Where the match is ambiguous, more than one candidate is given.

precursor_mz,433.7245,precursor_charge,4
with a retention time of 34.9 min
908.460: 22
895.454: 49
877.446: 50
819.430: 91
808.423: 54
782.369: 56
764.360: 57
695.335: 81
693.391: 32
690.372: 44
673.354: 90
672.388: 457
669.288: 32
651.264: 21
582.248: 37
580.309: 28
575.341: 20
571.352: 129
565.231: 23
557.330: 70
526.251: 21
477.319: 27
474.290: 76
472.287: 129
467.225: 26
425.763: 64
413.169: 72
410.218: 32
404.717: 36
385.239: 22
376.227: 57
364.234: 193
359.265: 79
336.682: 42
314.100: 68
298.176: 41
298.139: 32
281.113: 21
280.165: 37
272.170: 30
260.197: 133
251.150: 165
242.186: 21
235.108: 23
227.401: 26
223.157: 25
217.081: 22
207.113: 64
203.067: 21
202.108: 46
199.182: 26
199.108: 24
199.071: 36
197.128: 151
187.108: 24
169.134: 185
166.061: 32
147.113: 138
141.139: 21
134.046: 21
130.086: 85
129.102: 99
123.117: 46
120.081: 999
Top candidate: IIHLTDDSFDTDVLK, 0.99
Mods: none
Chemical formula: C77H122N18O27
Monoisotopic mass: 1730.8727 Da
Bond coverage: 11 of 14
Species: Escherichia coli
Observed mass: 1730.869 Da
Order not fixed by the main ion series: I1-H3, T5-D6
Fragment ions:
Imm-F: 120.081
y1-18: 129.102
y1-17: 130.086
y1: 147.113
int(TD-18): 199.071
a2: 199.182
int(DS): 203.067
int(SF-28): 207.113
int(TD): 217.081
int(IH-28): 223.157
int(SF): 235.108
y2-18: 242.186
int(IH): 251.150
y2: 260.197
y6-18(2+): 336.682
y3: 359.265
b3: 364.234
b7(2+): 404.717
y7-18(2+): 410.218
int(HLTD): 467.225
y4: 474.290
b4: 477.319
y5-18: 557.330
y5: 575.341
y6: 690.372
b6: 693.391
b7: 808.423
y7-18: 819.430
b8-18: 877.446
b8: 895.454

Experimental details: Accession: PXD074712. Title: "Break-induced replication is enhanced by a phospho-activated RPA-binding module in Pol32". Species in the dataset: Escherichia coli and Saccharomyces cerevisiae. Sample details: material: recombinant Trx-Pol32 RBM (aa 248-264) fusion protein expressed in E. coli; treatment: in vitro kinase reaction with TAP-tagged Cka2. The proteins underwent trypsin digestion. The fragmentation method was HCD, and the measurements were made on Orbitrap Exploris 480.